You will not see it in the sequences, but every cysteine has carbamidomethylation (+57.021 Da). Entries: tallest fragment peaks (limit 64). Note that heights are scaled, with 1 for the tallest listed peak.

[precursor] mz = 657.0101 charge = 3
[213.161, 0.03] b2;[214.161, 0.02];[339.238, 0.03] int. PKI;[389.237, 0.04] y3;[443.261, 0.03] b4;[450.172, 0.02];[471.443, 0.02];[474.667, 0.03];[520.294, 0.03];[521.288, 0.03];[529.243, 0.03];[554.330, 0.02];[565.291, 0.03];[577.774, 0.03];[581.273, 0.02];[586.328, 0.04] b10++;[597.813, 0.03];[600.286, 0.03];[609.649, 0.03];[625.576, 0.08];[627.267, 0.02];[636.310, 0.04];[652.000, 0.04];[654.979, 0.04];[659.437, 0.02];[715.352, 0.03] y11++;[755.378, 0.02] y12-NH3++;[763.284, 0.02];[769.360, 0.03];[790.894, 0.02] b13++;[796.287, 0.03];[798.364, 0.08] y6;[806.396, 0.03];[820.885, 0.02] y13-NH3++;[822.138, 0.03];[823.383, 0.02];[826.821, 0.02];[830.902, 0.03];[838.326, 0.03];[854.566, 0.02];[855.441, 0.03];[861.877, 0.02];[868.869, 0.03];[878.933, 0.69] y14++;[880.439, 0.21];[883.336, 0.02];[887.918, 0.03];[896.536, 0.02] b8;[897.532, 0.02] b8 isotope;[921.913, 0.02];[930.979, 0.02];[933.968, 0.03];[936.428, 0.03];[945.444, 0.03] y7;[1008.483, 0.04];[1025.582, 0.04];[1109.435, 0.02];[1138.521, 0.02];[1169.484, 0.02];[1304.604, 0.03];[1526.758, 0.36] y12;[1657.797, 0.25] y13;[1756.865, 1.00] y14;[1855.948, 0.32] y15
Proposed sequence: IVVMPKIDQFYDMIEK [secure, 99%]
Modified residues: none
Intensity explained: 67%
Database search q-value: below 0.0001
Neutral mass: 1968.008 Da
Order not shown by the fragments: K6-D8, Y11-M13, I14-K16

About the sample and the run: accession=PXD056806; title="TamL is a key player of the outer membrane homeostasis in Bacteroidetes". The sample material stems from Flavobacterium johnsoniae. Sample conditions: medium: CYE medium. The peptides result from digestion with trypsin. The instrument used was timsTOF Pro.